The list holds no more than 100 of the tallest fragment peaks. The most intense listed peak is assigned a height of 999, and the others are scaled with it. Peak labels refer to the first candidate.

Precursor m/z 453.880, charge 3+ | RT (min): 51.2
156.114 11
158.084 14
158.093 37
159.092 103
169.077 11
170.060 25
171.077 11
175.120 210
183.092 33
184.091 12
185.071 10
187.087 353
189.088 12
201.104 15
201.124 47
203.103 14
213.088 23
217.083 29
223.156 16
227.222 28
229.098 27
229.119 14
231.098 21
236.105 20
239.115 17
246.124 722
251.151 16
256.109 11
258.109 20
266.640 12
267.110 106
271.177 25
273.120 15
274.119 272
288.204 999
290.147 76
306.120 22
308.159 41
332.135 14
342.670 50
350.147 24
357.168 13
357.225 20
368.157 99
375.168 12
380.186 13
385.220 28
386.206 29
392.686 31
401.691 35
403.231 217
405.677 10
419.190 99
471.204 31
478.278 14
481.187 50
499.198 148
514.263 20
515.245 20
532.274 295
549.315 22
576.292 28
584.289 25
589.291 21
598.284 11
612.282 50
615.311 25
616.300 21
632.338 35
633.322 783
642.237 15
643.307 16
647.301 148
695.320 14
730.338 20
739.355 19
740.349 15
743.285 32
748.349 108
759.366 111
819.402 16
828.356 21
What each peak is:
ion	m/z
y1-NH3	158.093
y1	175.120
a2	239.115
y4^2	266.640
b2	267.110
y2-NH3	273.120
y2	290.147
b3-H2O	350.147
b6^2	357.168
b3	368.157
b7-H2O^2	405.677
y3	419.190
a4	471.204
b4-H2O	481.187
b4	499.198
y4-H2O	514.263
y4-NH3	515.245
y4	532.274
a5	584.289
b5	612.282
y5	647.301
b6-H2O	695.320
y6-H2O	730.338
y6	748.349
b7	828.356
ID: HETMITDLEDR
Certainty: 0.99
Next best: none
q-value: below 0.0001
Source protein: Myosin-9a isoform X1 (myh9a, A0A8M2BD16)
Position in protein: 1029-1039
Taxon: Danio rerio

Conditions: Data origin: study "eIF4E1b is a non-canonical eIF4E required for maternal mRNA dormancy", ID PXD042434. Taxon: Danio rerio. Proteins were digested with trypsin. Fragmentation method: HCD.